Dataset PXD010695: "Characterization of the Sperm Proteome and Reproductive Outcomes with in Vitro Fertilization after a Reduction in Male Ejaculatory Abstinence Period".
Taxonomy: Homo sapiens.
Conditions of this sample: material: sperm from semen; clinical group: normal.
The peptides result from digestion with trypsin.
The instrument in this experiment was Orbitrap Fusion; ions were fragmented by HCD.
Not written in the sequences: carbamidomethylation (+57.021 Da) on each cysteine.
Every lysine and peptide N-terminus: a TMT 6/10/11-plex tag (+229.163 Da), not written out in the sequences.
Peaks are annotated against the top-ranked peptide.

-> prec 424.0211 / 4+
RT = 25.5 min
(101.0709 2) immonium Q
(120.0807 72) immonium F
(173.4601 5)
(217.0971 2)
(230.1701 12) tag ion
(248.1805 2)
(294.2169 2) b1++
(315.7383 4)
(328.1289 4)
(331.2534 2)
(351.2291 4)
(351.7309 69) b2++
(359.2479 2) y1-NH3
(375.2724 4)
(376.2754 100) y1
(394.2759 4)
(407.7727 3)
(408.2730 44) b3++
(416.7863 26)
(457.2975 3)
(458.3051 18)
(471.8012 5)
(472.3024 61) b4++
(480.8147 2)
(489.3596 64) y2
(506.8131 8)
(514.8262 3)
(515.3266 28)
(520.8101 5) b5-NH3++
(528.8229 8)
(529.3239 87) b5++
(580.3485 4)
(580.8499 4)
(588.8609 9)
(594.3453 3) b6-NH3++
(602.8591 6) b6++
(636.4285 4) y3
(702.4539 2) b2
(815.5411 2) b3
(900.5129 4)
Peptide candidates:
  KDLQNFLK, 99%
Mods: only the fixed ones; Theoretical neutral mass: 1692.0543 Da; Protein: Protein S100-A9 (S100A9, P06702); Protein's organism: Homo sapiens; Order taken from the database: none